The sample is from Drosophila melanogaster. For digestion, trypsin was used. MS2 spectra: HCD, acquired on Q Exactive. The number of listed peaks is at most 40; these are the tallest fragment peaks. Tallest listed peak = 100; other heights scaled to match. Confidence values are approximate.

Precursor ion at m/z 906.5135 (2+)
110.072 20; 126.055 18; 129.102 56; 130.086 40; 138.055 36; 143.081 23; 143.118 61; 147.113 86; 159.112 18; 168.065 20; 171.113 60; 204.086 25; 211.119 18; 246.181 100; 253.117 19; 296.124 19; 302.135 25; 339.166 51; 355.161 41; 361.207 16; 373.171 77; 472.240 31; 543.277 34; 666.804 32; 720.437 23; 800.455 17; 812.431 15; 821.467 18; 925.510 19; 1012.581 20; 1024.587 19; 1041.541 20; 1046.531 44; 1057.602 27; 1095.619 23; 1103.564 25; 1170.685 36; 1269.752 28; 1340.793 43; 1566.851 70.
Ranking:
#1 AVSDVAVLTRPVAATDVK (confidence 99%)
Modified residues: none
Elemental formula: C79H138N22O26
Theoretical neutral mass: 1811.0153 Da
Precursor error: -1.6 ppm
Bonds covered: 10 of 17
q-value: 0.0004
Protein match: LD24793p (Ref1, Q9V3E7)
Residues: 184-201
Taxon: Drosophila melanogaster
Neutral mass: 1811.012 Da
Peptide ends: one end was not made by the enzyme
Residues the ladder does not order: A1-V2, S3-D4, T9-R10, P11-T15
What each peak is: 129.10 -> y1-H2O | 130.09 -> y1-NH3 | 143.08 -> AA internal | 143.12 -> a2 | 147.11 -> y1 | 171.11 -> b2 | 246.18 -> y2 | 302.14 -> VSD internal | 355.16 -> b4-H2O | 361.21 -> y3 | 373.17 -> b4 | 472.24 -> b5 | 543.28 -> b6 | 720.44 -> y14++ | 800.46 -> y8 | 821.47 -> y16++ | 1012.58 -> b10 | 1057.60 -> y10 | 1170.69 -> y11 | 1269.75 -> y12 | 1340.79 -> y13 | 1566.85 -> b16